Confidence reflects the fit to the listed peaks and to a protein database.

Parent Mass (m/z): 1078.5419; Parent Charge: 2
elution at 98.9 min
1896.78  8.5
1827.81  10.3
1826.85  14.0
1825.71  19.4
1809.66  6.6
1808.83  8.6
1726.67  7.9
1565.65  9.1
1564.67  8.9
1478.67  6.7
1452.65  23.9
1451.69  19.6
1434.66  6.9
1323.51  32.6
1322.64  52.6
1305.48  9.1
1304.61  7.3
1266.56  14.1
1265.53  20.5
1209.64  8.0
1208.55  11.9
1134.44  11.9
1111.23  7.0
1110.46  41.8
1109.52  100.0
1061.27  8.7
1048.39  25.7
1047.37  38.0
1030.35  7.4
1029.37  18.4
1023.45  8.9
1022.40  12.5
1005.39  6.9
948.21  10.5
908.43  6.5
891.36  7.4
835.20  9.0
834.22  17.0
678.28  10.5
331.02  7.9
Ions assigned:
- y3, 331.02
- y6, 678.28
- b7, 834.22
- b7 13C, 835.20
- y8, 908.43
- b9, 948.21
- y9-NH3, 1005.39
- y9, 1022.40
- y9 13C, 1023.45
- b10-H2O, 1029.37
- b10, 1047.37
- b10 13C, 1048.39
- y10, 1109.52
- y10 13C, 1110.46
- b11, 1134.44
- y11, 1208.55
- y11 13C, 1209.64
- y12, 1265.53
- y12 13C, 1266.56
- y13-H2O, 1304.61
- y13-NH3, 1305.48
- y13, 1322.64
- y13 13C, 1323.51
- y14-NH3, 1434.66
- y14, 1451.69
- b14, 1478.67
- y15, 1564.67
- y15 13C, 1565.65
- b16, 1726.67
- b17-NH3, 1808.83
- b17-NH3 13C, 1809.66
- b17, 1825.71
- b17 13C, 1826.85
- b18, 1896.78
First choice: GYLEELEGGVSNTETFVAIK, 99%
Modifications: none; Elemental formula: C96H150N22O34; Monoisotopic mass: 2155.0685 Da; Cleavages seen: 12 of 19; Residues whose order the peaks leave open: G1-E5, T13-E14, T15-F16, I19-K20

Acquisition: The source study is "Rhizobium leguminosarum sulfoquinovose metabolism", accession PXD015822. The biological material was derived from Rhizobium cf. leguminosarum. The study examines how Rhizobium leguminosarum metabolises sulfoquinovose by comparing whole-cell proteomes of cultures grown with and without sulfoquinovose. Five biological replicates per growth condition were analysed by label-free quantification. The sample: material: whole cell lysate; treatment: sulfoquinovose. enzyme=trypsin. The instrument in this experiment was LTQ Orbitrap Elite; ions were fragmented by CID. MS2 resolution: low (0.5 m/z tolerance).